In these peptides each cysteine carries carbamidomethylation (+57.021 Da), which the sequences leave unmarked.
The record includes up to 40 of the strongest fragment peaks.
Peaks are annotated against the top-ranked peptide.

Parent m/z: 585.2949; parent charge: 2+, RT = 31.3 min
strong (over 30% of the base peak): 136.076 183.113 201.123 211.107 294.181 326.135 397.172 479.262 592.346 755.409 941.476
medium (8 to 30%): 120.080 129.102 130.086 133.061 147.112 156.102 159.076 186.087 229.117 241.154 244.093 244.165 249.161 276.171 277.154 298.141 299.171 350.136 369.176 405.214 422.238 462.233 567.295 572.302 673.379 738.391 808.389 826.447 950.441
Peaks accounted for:
147.112,y1
294.181,y2
422.238,y3
479.262,y4
592.346,y5
755.409,y6
826.447,y7
941.476,y8
229.117,b2
129.102,y1-H2O
130.086,y1-NH3
276.171,y2-H2O
277.154,y2-NH3
405.214,y3-NH3
462.233,y4-NH3
738.391,y6-NH3
211.107,b2-H2O
326.135,b3-H2O
397.172,b4-H2O
201.123,a2
186.087,int. GQ
299.171,int. IGQ
350.136,int. DAY
120.080,F immonium
136.076,Y immonium
Call: EVDAYIGQFK, confident, 99%
Modified residues: none; Theoretical neutral mass: 1168.5764 Da; Backbone bonds with an ion: 8 of 9; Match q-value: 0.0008

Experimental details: The digesting enzyme was trypsin. Acquisition details: instrument Q Exactive HF, fragmentation HCD.